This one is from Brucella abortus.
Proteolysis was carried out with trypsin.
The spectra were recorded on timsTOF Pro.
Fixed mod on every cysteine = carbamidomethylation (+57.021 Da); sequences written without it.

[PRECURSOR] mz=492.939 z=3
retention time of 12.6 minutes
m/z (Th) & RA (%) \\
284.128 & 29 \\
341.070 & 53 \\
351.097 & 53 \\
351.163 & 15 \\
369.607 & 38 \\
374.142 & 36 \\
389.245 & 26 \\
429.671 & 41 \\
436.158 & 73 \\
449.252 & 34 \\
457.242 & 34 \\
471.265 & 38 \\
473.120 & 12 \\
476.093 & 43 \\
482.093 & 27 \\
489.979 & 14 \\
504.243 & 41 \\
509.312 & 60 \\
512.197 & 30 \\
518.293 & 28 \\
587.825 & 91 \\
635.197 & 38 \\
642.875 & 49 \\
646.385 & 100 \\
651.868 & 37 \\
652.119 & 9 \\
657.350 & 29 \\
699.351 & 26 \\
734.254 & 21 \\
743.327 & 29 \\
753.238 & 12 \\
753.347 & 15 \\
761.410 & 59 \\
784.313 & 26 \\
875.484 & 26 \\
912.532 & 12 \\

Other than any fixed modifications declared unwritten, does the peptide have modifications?
The answer is no.

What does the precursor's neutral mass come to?
1475.795 Da, i.e. (m/z − 1.00728) × 3.

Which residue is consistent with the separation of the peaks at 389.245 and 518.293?
A gap of 129.048 fits glutamate (E), residue mass 129.043.

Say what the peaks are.
389.245  y3 +TIR
518.293  y4 +E
646.385  y5 +K
761.410  y6 +D
587.825  y10²⁺
651.868  y11²⁺ +K
504.243  b5
642.875  y11-H2O²⁺
699.351  b7-NH3
471.265  b9-H2O²⁺

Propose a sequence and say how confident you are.
SSKNSVIDKETIR, firm, 99%

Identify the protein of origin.
Biotin carboxyl carrier protein of acetyl-CoA carboxylase (accB, Q57DK2), residues 2 to 14.

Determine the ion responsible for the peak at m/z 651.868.
m/z 651.868 is assigned as y11²⁺, that is, the last 11 residues (KNSVIDKETIR), charge 2+.

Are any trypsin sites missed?
2: after K3 and K9.

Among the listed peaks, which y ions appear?
y3, y4, y5, y6, y10 and y11.